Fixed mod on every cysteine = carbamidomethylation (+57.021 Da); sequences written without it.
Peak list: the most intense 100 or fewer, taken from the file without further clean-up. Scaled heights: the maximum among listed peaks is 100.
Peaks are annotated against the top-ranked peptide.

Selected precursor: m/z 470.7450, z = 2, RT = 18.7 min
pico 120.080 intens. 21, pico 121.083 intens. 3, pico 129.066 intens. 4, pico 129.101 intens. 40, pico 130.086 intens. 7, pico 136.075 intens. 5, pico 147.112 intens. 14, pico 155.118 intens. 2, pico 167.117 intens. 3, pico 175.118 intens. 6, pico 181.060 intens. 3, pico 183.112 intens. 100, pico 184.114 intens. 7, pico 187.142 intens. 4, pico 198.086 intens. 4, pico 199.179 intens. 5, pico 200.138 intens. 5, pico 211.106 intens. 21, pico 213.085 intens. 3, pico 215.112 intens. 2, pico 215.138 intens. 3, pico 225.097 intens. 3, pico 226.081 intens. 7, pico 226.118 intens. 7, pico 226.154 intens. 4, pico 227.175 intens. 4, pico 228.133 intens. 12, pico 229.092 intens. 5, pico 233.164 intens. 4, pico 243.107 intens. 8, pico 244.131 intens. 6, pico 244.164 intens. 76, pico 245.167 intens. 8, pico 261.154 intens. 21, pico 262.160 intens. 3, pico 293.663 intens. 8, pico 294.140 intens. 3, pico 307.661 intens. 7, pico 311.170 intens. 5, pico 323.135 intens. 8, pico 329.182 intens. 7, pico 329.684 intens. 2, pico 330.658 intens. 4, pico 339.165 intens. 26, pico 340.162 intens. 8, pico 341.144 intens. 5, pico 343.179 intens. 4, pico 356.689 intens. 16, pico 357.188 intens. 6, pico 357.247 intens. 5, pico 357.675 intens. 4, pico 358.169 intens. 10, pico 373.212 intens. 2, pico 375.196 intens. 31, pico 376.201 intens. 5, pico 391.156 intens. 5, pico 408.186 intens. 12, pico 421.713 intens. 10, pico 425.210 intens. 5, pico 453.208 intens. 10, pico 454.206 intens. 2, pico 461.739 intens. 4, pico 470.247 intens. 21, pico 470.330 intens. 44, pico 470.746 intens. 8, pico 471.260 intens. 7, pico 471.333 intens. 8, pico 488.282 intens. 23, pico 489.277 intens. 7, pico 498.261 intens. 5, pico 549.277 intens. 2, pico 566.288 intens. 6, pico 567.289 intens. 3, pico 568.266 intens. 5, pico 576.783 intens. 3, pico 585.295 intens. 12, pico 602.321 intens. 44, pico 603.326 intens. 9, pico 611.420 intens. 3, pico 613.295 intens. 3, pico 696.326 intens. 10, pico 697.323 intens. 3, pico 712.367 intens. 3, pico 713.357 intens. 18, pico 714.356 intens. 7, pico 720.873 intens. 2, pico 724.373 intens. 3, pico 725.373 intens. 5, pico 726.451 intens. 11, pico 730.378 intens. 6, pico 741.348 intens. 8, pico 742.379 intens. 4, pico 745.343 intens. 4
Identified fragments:
y1	147.112
y2	261.154
y3	375.196
y4	488.282
y5	602.321
y6	730.378
b2	211.106
b3	339.165
b4	453.208
b5	566.288
y1-H2O	129.101
y1-NH3	130.086
y3-H2O	357.188
y3-NH3	358.169
y5-NH3	585.295
y6-NH3	713.357
a2	183.112
a3	311.170
a4	425.210
p-H2O++	461.739
p++	470.746
internal-VQ-CO	200.138
internal-QN-CO	215.112
internal-VQ	228.133
internal-NN	229.092
internal-QN	243.107
a2 M+1	184.114
y3 M+1	376.201
b5 M+1	567.289
y5 M+1	603.326
y6-NH3 M+1	714.356
Candidates:
1. (-17.03)-QVQNLNNK	high
Modified residues: cyclisation to pyroglutamate on the N-terminus | Mass error: -2.1 ppm | Bonds covered: 6 of 7 | Protein match: Probable clathrin heavy chain 1 (chc-1, P34574) | Location: 1456-1463 | Neutral mass: 939.475 Da

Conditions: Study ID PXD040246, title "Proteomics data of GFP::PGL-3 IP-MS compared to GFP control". Sample source (organism): Caenorhabditis elegans. Recorded for this sample: material: embryos; treatment: heat stress (26 °C); extract: GFP-Trap immunoprecipitation. Protease for the digest: trypsin. Setup: Orbitrap Exploris 480, HCD.